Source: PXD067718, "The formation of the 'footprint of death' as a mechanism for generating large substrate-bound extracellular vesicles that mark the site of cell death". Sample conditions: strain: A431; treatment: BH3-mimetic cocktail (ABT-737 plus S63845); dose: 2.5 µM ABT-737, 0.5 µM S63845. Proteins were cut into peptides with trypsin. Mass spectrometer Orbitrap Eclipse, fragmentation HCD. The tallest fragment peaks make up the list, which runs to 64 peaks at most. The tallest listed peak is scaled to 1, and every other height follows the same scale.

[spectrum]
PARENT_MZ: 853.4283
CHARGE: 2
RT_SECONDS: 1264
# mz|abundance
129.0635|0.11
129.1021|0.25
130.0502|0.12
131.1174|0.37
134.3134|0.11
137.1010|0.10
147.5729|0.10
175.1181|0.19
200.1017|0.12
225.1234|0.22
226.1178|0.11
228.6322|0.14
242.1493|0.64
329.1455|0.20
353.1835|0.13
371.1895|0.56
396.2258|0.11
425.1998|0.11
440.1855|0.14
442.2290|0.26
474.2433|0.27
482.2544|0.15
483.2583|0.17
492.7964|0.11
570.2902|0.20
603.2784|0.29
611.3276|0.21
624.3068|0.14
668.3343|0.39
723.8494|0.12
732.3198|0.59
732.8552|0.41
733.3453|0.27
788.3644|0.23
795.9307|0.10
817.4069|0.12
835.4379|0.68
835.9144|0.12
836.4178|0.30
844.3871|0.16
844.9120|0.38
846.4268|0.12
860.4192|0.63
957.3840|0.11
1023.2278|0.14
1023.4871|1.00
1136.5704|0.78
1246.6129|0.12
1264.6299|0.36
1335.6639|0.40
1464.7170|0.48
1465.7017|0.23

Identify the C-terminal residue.
R, arginine.

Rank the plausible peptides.
LQEAQLYKEEGNQR - 99%

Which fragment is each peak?
175.12 [y1], 474.24 [y4], 603.28 [y5], 732.32 [y6], 860.42 [y7], 1023.49 [y8], 1136.57 [y9], 1264.63 [y10], 1335.66 [y11], 668.33 [y11 2+], 1464.72 [y12], 732.86 [y12 2+], 242.15 [b2], 371.19 [b3], 442.23 [b4], 570.29 [b5], 846.43 [b7], 1246.61 [y10-H2O], 624.31 [y10-NH3 2+], 723.85 [y12-H2O 2+], 788.36 [y13-NH3 2+], 225.12 [b2-NH3], 353.18 [b3-H2O], 425.20 [b4-NH3], 844.91 [p-NH3 2+], 200.10 [internal AQ], 329.15 [internal QEA]